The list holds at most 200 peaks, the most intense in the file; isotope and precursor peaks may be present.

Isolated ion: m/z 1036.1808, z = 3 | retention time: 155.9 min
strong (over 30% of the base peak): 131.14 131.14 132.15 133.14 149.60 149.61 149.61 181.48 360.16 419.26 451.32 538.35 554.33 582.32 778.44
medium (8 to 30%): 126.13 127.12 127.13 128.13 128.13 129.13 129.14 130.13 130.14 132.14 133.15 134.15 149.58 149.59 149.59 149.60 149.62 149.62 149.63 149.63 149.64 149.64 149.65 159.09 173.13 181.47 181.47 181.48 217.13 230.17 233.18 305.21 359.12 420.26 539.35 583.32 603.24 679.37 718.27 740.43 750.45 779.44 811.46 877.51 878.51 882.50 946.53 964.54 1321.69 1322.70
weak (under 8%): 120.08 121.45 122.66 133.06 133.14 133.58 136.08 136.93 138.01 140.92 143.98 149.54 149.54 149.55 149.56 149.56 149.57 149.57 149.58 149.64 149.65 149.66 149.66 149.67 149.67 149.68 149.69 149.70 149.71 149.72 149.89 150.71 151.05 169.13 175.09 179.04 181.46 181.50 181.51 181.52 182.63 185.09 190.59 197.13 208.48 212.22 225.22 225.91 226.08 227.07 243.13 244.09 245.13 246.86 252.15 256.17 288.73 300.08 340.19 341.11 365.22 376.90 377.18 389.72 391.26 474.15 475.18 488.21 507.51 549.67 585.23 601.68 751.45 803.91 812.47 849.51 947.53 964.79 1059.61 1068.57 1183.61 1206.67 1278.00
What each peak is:
immonium F 120.08
tag reporter 126.13
tag reporter 127.12
tag reporter 127.13
tag reporter 128.13
tag reporter 128.13
tag reporter 129.13
tag reporter 129.14
tag reporter 130.13
tag reporter 130.14
tag reporter 131.14
tag reporter 131.14
tag reporter 132.14
tag reporter 132.15
tag reporter 133.14
tag reporter 133.14
tag reporter 133.15
tag reporter 134.15
immonium Y 136.08
immonium W 159.09
whole tag 305.21
DQD internal 359.12
DPF internal 360.16
a1 391.26
b1 419.26
b1 iso1 420.26
y1 451.32
DQDD internal 474.15
DPFD internal 475.18
PFDQ internal 488.21
y2 538.35
y2 iso1 539.35
a2 554.33
b2 582.32
b2 iso1 583.32
PFDQD internal 603.24
b3 679.37
PFDQDD internal 718.27
y3 740.43
a4 750.45
a4 iso1 751.45
b4 778.44
b4 iso1 779.44
y4 811.46
y4 iso1 812.47
a5 849.51
b5 877.51
b5 iso1 878.51
y5 882.50
b6-H2O 946.53
b6-H2O iso1 947.53
b6 964.54
b7-H2O 1059.61
y6 1068.57
y7 1183.61
b8 1206.67
b9 1321.69
b9 iso1 1322.70
Best hit: (+304.21)-NYPVVSIEDPFDQDDWAAW(+15.99)SK(+304.21)
Chance of being right: 0.90
Modified residues: a TMTpro tag on the N-terminus, oxidation on W19 and a TMTpro tag on K21
Formula: C130[13C]14H206N28[15N]4O44
Monoisotopic mass: 3105.5217 Da
Intensity explained: 57%
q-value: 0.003
From protein: Gamma-enolase (Eno2, P17183)
Taxon: Mus musculus
Stretches of unproven order: I7-E8, P10-D14

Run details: Species listed for the study: Homo sapiens and Mus musculus. Conditions of this sample: run type: fraction series; material: hippocampus; tmt channels: wild type and Crbn knockout mice (4 each); fraction: 7. Digestion was done with trypsin. Instrument = Orbitrap Eclipse; fragmentation = HCD.